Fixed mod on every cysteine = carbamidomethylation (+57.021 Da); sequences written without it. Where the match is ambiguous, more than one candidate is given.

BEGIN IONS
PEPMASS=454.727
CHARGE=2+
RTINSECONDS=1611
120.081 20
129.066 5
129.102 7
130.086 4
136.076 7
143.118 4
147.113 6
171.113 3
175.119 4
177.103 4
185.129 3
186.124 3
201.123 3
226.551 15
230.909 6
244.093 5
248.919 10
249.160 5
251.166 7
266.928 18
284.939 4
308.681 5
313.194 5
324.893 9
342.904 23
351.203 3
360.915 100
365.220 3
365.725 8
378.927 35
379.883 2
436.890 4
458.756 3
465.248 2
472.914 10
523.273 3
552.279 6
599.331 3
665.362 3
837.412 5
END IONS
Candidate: AGDLSNFGK [99%]
Modifications: none
Elemental formula: C39H61N11O14
Theoretical neutral mass: 907.4399 Da
Matched intensity: 18%
Backbone bonds with an ion: 7 of 8
Assignments: 120.08 imm(F) | 129.10 y1-18 | 552.28 y5 | 147.11 y1 | 129.07 b2 | 244.09 b3 | 837.41 y8 | 130.09 y1-17 | 665.36 y6 | 351.20 y3 | 186.12 y2-18 | 465.25 y4

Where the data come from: Taxon: Fomitopsis pinicola. Digested with trypsin. Acquired on Orbitrap Exploris 480.